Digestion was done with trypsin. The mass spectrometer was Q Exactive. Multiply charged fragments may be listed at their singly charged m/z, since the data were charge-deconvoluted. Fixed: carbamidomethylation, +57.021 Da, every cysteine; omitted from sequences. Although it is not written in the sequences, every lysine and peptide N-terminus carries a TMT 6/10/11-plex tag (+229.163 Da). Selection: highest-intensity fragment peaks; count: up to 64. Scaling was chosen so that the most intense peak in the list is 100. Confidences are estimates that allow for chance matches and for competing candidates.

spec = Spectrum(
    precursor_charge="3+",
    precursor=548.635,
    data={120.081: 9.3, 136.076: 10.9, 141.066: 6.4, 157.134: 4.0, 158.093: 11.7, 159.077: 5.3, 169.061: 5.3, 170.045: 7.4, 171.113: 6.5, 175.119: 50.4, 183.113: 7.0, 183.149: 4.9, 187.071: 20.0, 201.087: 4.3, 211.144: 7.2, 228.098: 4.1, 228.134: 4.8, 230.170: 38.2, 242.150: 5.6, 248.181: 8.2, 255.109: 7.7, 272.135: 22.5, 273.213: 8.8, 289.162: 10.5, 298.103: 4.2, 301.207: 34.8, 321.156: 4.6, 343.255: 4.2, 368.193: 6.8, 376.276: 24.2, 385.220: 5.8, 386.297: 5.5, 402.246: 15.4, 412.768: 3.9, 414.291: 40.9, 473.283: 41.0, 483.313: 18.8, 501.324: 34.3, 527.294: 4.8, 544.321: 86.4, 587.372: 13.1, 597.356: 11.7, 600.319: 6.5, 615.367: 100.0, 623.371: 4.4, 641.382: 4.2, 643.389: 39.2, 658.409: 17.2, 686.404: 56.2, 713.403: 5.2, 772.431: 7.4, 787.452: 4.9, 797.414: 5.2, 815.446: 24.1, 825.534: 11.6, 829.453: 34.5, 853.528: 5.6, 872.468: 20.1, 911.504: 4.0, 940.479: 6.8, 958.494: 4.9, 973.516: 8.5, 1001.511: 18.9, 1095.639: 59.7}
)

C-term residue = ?
That is arginine (R).

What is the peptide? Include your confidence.
ALSNAEGEVAALNR
Assignment confidence: confident, 99%

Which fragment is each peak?
| m/z | ion |
|---|---|
| 158.093 | y1-NH3 |
| 159.077 | internal EG-CO |
| 169.061 | internal EG-H2O |
| 171.113 | internal VA |
| 175.119 | y1 |
| 187.071 | internal EG |
| 201.087 | internal AE |
| 228.134 | internal LN |
| 230.170 | cleaved tag |
| 242.150 | internal VAA |
| 272.135 | y2-NH3 |
| 273.213 | a1 |
| 289.162 | y2 |
| 301.207 | b1 |
| 385.220 | y3-NH3 |
| 386.297 | a2 |
| 402.246 | y3 |
| 414.291 | b2 |
| 473.283 | y4 |
| 483.313 | b3-H2O |
| 501.324 | b3 |
| 527.294 | y5-NH3 |
| 544.321 | y5 |
| 587.372 | a4 |
| 597.356 | b4-H2O |
| 615.367 | b4 |
| 643.389 | y6 |
| 658.409 | a5 |
| 686.404 | b5 |
| 772.431 | y7 |
| 787.452 | a6 |
| 815.446 | b6 |
| 829.453 | y8 |
| 872.468 | b7 |
| 940.479 | y9-H2O |
| 958.494 | y9 |
| 973.516 | a8 |
| 1001.511 | b8 |

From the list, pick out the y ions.
y1, y2, y3, y4, y5, y6, y7, y8 and y9.